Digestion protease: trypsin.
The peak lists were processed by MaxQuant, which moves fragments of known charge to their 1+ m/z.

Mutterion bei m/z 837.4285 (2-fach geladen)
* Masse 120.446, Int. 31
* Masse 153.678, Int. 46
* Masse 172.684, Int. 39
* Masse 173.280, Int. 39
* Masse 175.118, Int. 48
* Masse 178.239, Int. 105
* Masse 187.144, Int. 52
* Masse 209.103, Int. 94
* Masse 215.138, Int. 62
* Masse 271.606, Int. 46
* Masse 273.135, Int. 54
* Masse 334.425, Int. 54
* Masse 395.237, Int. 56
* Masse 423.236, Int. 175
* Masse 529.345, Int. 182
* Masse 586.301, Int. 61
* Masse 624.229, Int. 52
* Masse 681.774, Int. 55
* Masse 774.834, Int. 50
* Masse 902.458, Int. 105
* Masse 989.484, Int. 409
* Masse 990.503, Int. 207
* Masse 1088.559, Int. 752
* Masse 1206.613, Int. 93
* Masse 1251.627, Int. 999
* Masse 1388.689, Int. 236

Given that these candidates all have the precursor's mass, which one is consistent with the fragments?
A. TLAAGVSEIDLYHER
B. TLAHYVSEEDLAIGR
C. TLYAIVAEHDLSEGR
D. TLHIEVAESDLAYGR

It is B, TLAHYVSEEDLAIGR.

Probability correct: 99%
What each peak is:
ion	m/z
y11	1251.63
y10	1088.56
y9	989.48
y12	1388.69
y5	529.35
b4	423.24
y8	902.46
int AH	209.10
b2	215.14
b5	586.30
a2	187.14
y1	175.12